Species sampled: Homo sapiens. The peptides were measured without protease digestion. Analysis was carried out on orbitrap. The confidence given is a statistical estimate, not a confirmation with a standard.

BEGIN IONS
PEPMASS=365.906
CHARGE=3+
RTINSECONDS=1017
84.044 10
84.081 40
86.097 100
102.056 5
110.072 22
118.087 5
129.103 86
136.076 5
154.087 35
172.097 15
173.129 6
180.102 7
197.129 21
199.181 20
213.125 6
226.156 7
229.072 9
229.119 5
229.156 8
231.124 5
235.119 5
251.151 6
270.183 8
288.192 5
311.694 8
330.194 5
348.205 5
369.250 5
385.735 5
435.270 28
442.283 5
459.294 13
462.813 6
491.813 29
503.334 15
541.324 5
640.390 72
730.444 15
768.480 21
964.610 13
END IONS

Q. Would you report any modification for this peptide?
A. No, none to report.

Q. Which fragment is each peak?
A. imm(L/I) (86.097), y5 (640.390), imm(K-NH3) (84.081), y8^2 (491.813), y7^2 (435.270), imm(H) (110.072), y6 (768.480), a2 (199.181), y4 (503.334), y8-H2O (964.610), y2-NH3 (229.156), y5-H2O^2 (311.694), y1 (118.087), b5-H2O^2 (288.192)

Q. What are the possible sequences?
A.
1) LLTKHTRKV: 99%